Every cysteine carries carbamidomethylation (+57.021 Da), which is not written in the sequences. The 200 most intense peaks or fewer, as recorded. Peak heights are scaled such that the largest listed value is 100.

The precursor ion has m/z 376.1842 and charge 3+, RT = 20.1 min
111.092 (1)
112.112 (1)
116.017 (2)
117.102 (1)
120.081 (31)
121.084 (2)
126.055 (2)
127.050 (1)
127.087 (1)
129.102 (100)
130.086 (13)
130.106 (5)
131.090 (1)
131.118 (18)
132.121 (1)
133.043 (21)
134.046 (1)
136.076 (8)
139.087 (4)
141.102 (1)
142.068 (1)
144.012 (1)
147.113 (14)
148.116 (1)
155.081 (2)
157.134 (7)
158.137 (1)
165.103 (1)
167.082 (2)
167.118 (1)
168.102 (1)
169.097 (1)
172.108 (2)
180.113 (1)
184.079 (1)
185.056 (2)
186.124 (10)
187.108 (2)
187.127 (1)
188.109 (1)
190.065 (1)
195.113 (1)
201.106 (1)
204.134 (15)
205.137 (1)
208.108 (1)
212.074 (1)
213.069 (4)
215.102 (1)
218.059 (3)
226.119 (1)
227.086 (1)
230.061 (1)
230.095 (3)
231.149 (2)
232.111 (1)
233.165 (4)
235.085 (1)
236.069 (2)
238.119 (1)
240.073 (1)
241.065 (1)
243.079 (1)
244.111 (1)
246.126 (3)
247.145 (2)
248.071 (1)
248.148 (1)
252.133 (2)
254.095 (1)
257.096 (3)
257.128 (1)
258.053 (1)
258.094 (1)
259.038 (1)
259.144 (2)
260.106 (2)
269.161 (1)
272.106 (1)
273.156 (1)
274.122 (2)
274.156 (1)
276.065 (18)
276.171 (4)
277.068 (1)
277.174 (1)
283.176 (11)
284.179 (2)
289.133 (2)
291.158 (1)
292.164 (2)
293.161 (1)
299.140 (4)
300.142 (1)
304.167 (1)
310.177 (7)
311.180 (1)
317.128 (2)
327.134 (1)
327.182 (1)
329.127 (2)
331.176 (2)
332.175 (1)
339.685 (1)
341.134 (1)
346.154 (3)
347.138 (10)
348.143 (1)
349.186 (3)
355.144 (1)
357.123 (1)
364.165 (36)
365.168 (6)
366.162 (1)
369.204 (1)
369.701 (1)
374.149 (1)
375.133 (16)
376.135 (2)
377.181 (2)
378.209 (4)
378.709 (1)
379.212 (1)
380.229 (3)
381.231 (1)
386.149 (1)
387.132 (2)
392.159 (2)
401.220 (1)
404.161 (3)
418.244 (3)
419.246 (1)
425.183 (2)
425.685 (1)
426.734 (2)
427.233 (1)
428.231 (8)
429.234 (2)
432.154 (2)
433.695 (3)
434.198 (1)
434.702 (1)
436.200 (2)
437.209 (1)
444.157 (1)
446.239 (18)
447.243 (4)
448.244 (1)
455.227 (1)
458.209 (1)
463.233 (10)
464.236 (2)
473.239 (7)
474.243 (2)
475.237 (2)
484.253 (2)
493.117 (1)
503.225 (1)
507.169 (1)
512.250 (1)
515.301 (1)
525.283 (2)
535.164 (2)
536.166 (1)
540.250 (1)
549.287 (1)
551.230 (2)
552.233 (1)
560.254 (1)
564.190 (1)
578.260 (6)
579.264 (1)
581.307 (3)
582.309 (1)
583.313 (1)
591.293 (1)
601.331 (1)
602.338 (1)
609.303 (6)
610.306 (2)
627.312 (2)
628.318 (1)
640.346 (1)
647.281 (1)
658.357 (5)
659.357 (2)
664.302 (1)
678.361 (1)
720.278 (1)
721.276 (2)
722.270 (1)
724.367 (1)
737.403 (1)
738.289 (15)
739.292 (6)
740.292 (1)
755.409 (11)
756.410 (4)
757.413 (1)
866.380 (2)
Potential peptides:
- LFKCDVCGK (high)
Modified residues: only the fixed ones; Formula: C48H79N13O14S2; Intensity explained: 53%
Assignments: [(129.102, "y1-H2O"), (364.165, "y3"), (120.081, "immonium F"), (133.043, "immonium C(cam)"), (375.133, "CDV internal"), (204.134, "y2"), (738.289, "y6"), (147.113, "y1"), (130.086, "y1-NH3"), (463.233, "y4"), (347.138, "y3-NH3"), (186.124, "b3-H2O++"), (578.260, "y5"), (739.292, "y6 isotope"), (365.168, "y3 isotope"), (130.106, "y1-H2O isotope"), (233.165, "a2"), (346.154, "y3-H2O"), (433.695, "y7++"), (404.161, "KCD internal"), (187.108, "y2-NH3"), (436.200, "FKC internal"), (376.135, "CDV internal isotope"), (121.084, "immonium F isotope"), (551.230, "FKCD internal"), (464.236, "y4 isotope"), (317.128, "VCG internal"), (425.183, "y7-NH3++"), (535.164, "CDVC internal"), (432.154, "DVCG internal"), (866.380, "y7"), (579.264, "y5 isotope"), (503.225, "KCDV internal"), (348.143, "y3-NH3 isotope"), (647.281, "b5-NH3"), (434.198, "y7++ isotope"), (205.137, "y2 isotope"), (425.685, "y7-NH3++ isotope"), (740.292, "y6 2nd isotope"), (720.278, "y6-H2O"), (549.287, "b4"), (134.046, "immonium C(cam) isotope"), (148.116, "y1 isotope"), (552.233, "FKCD internal isotope"), (560.254, "y5-H2O"), (131.090, "y1-NH3 isotope"), (536.166, "CDVC internal isotope"), (434.702, "y7++ 2nd isotope")]
Another precursor seems to contribute: LCPPGKYYK/3 at m/z 375.86, with b2 274.122, y2 310.177, y3 473.239, y4 601.331, y5 658.357, y6 755.409

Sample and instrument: Sample details: run type: standard. Fragmentation technique: HCD. Source: synthetic peptides.